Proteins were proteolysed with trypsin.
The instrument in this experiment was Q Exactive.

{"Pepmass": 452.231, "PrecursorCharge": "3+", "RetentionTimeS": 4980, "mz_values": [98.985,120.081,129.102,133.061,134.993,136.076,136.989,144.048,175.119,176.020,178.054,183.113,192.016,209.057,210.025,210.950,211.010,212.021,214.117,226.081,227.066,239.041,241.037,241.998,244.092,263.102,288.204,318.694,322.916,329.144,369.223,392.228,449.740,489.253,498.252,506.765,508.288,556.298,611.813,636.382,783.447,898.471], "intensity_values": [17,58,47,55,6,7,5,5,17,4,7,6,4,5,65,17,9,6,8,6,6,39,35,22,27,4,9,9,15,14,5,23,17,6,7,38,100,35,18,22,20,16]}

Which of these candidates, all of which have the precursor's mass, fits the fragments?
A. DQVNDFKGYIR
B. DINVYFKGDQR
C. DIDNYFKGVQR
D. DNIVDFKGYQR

Answer: A, DQVNDFKGYIR. Count of matched b and y ions: 12 for A, 2 for B, 1 for C and 2 for D.

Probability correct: 99%
Explained peaks:
immonium F	120.081
immonium Y	136.076
y1	175.119
internal VN	214.117
b2-H2O	226.081
b2-NH3	227.066
b2	244.092
internal DF	263.102
y2	288.204
y5(2+)	318.694
internal VND	329.144
y6(2+)	392.228
y7(2+)	449.740
y8-NH3(2+)	498.252
y8(2+)	506.765
y4	508.288
y9(2+)	556.298
y10-NH3(2+)	611.813
y5	636.382
y6	783.447
y7	898.471